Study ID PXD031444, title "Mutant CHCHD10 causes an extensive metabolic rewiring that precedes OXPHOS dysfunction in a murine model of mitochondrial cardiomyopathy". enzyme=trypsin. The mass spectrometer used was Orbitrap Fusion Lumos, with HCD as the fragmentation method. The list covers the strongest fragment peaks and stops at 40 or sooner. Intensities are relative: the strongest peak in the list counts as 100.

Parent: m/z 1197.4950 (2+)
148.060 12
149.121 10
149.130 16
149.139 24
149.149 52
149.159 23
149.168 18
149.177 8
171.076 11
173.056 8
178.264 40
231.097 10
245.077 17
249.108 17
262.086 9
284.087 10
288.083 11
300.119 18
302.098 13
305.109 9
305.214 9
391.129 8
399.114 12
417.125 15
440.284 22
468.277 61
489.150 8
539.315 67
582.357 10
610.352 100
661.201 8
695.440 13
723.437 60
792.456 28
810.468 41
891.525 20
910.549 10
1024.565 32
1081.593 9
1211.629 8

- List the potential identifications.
  * (+304.21)-YAALSVDGEDEDEGDDC(+57.02)TE: 99%

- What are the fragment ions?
  148.060: y1, 173.056: int(DG), 231.097: y2-H2O, 245.077: int(ED), 249.108: y2, 262.086: int(C(+57.02)T), 284.087: int(DGE-H2O), 288.083: int(GDD), 302.098: int(DGE), 305.214: whole tag, 391.129: y3-H2O, 417.125: int(DGED), 440.284: a1, 468.277: b1, 489.150: int(EDED), 539.315: b2, 582.357: a3, 610.352: b3, 695.440: a4, 723.437: b4, 792.456: b5-H2O, 810.468: b5, 891.525: b6-H2O, 1024.565: b7, 1081.593: b8

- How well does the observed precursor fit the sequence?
  By calculation the m/z is 1197.4903, which means an error of +3.9 ppm.

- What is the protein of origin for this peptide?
  Eukaryotic translation initiation factor 4B (Eif4b, Q8BGD9), residues 593 to 611.

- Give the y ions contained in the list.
  y1 and y2.

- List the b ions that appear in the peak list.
  b1, b2, b3, b4, b5, b7 and b8.